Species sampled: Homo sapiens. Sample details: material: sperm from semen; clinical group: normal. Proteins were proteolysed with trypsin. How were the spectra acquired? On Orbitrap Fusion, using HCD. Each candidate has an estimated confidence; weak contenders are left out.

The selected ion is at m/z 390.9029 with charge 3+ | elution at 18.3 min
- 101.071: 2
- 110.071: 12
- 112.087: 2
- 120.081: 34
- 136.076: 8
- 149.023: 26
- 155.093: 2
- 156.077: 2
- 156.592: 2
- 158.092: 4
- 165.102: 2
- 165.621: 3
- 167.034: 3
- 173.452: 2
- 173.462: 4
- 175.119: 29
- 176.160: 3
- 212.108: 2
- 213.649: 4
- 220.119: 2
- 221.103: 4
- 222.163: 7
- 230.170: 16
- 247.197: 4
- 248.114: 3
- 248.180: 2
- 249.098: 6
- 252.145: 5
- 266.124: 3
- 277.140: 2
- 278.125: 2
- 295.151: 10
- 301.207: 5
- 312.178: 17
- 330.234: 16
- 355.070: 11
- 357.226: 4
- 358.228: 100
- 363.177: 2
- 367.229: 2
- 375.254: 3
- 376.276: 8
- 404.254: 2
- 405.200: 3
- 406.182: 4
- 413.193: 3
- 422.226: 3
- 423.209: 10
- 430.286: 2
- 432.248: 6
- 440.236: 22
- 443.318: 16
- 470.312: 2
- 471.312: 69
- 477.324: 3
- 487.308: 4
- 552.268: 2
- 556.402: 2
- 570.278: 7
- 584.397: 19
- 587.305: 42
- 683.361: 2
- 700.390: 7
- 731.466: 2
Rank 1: [+229.1629]-QILFQHR
Certainty: 0.99
Runners-up: none
Elemental formula: C51[13C]4H88N15[15N]O12 | Theoretical neutral mass: 1169.6872 Da | Protein: E3 UFM1-protein ligase 1 (UFL1, O94874) | Taxon: Homo sapiens | Precursor neutral mass: 1169.687 Da | Stretches of unproven order: none
Peaks accounted for: 101.071: immonium Q | 110.071: immonium H | 112.087: immonium R-NH3 | 120.081: immonium F | 156.592: y2++ | 158.092: y1-NH3 | 175.119: y1 | 212.108: y3-NH3++ | 230.170: intact tag | 266.124: int QH | 295.151: y2-NH3 | 312.178: y2 | 330.234: a1 | 358.228: b1 | 413.193: int FQH | 422.226: y3-H2O | 423.209: y3-NH3 | 440.236: y3 | 443.318: a2 | 471.312: b2 | 556.402: a3 | 570.278: y4-NH3 | 584.397: b3 | 587.305: y4 | 683.361: y5-NH3 | 700.390: y5 | 731.466: b4